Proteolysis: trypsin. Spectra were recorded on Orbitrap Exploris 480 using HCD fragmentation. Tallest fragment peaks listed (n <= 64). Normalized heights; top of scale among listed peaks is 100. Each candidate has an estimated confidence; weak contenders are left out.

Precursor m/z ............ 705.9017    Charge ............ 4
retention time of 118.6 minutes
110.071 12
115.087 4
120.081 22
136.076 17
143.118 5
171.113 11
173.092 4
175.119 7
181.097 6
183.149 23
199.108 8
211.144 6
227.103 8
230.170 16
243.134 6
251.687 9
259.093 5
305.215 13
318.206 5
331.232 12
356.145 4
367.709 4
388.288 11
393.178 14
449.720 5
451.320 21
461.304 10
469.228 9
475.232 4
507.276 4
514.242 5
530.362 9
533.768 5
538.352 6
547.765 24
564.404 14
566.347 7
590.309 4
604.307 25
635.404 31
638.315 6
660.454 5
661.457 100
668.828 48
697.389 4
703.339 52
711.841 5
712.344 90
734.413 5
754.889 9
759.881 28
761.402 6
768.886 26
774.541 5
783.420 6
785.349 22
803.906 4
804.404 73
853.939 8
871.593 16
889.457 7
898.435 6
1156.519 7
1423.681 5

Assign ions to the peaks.
int(AV-CO) (143.118) | int(AV) (171.113) | int(AT) (173.092) | int(TP-H2O) (181.097) | int(PI-CO) (183.149) | int(TP) (199.108) | int(PI) (211.144) | int(IE) (243.134) | whole tag (305.215) | y3^2 (331.232) | b4^2 (367.709) | int(PK[TMTpro]) (530.362) | b7^2 (547.765) | y2 (564.404) | b8^2 (604.307) | y3 (661.457) | b9^2 (668.828) | b10-H2O^2 (703.339) | b10^2 (712.344) | b4 (734.413) | b11-H2O^2 (759.881) | b11^2 (768.886) | y4 (774.541) | b12^2 (804.404) | b13^2 (853.939) | y5 (871.593) | b14^2 (889.457) | b10 (1423.681)

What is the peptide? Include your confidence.
- [TMTpro]-RGTDEC[Carbamidomethyl]AIESIAVAATPIPK[TMTpro]L (99%)

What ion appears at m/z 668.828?
The peak at m/z 668.828 is b9^2: the first 9 residues (RGTDECAIE), charge 2+.